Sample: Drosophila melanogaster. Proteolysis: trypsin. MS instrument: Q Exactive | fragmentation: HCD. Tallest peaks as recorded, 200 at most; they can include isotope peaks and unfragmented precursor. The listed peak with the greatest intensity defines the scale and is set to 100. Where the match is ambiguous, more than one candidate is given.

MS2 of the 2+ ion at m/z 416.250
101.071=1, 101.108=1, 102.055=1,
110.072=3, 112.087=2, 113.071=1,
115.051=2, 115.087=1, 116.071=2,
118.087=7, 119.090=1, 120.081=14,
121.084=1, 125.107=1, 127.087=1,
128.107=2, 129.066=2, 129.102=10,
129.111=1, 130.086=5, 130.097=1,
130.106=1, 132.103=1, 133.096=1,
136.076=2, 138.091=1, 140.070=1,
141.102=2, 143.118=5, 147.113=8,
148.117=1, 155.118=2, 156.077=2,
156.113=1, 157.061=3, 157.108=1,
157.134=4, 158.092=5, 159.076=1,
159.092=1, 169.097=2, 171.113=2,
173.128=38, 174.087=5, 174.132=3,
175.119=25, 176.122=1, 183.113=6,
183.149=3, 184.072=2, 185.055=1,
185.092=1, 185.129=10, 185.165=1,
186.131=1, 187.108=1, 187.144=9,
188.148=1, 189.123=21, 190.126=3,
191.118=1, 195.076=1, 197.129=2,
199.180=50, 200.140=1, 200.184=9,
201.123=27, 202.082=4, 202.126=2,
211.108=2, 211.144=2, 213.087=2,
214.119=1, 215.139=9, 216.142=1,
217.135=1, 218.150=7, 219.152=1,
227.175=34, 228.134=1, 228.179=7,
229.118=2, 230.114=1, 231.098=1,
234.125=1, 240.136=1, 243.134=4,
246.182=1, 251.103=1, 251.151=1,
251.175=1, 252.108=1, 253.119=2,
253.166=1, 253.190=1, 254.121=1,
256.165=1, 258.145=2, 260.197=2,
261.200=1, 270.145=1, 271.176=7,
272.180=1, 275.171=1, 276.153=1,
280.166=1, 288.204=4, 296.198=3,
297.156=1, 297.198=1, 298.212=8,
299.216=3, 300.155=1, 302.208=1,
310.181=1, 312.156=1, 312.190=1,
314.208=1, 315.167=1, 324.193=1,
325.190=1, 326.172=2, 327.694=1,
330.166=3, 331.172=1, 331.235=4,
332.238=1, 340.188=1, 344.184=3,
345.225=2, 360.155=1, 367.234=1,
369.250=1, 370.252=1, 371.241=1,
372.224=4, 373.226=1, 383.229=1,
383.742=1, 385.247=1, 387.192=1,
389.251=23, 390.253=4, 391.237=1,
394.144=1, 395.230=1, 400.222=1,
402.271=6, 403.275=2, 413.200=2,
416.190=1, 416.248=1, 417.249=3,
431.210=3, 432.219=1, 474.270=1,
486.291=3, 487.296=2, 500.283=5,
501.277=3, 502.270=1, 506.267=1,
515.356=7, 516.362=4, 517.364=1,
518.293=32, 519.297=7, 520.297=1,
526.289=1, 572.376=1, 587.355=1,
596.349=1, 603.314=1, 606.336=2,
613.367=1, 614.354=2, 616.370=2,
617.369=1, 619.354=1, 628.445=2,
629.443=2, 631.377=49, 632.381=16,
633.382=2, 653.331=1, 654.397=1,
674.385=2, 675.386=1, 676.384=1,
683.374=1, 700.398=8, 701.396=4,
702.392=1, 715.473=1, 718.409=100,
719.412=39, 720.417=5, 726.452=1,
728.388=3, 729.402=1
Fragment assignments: 102.06 = imm E, 112.09 = imm R-NH3, 157.11 = y1-H2O, 158.09 = y1-NH3, 173.13 = a2, 174.13 = a2+i, 175.12 = y1, 176.12 = y1+i, 183.11 = b2-H2O, 187.14 = int. TL-CO, 188.15 = int. TL-CO+i, 197.13 = int. TL-H2O, 201.12 = b2, 202.13 = b2+i, 213.09 = int. ET-H2O, 215.14 = int. TL, 216.14 = int. TL+i, 231.10 = int. ET, 243.13 = int. LE, 271.18 = y2-NH3, 272.18 = y2-NH3+i, 288.20 = y2, 296.20 = b3-H2O, 312.16 = int. SLE-H2O, 314.21 = b3, 326.17 = int. LET-H2O, 330.17 = int. SLE, 331.17 = int. SLE+i, 344.18 = int. LET, 371.24 = y3-H2O, 372.22 = y3-NH3, 373.23 = y3-NH3+i, 389.25 = y3, 390.25 = y3+i, 416.25 = precursor²⁺, 431.21 = int. SLET, 500.28 = y4-H2O, 518.29 = y4, 519.30 = y4+i, 520.30 = y4+2i, 526.29 = b5-H2O, 613.37 = y5-H2O, 614.35 = y5-NH3, 631.38 = y5, 632.38 = y5+i, 633.38 = y5+2i, 700.40 = y6-H2O, 701.40 = y6-H2O+i, 702.39 = y6-H2O+2i, 718.41 = y6, 719.41 = y6+i, 720.42 = y6+2i
Peptide: ISLETLR
Est. probability: 50%
Other contenders: LSIETLR (50%)
Leucine and isoleucine cannot be told apart here.